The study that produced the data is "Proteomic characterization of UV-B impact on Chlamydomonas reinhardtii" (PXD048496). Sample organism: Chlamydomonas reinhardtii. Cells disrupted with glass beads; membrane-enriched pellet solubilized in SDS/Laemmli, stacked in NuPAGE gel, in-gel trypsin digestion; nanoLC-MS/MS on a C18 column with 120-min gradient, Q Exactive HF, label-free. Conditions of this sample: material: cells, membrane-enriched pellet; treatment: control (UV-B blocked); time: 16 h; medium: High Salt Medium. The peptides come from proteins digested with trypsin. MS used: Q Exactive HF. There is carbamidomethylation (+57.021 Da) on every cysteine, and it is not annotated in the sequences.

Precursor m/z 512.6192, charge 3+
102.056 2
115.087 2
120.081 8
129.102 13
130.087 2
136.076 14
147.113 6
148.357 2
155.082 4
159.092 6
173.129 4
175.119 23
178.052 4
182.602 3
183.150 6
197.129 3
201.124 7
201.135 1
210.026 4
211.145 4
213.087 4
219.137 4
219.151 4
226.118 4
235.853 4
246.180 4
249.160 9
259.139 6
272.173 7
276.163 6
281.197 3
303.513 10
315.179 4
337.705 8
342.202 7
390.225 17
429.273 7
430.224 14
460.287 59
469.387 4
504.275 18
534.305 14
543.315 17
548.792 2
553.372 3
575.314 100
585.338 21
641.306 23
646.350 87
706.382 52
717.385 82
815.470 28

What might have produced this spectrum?
YIKETALAADALTR
Probability correct: 99%

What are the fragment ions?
{"175.119": "y1+ +R", "276.163": "y2+ +T", "460.287": "y4+ +AL", "575.314": "y5+ +D", "646.350": "y6+ +A", "717.385": "y7+ +A", "706.382": "b6+", "259.139": "b2-H2O+", "249.160": "a2+", "102.056": "Imm-E", "136.076": "Imm-Y"}

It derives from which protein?
Uncharacterized protein (CHLRE_17g744147v5, A0A2K3CS00), residues 753 to 766.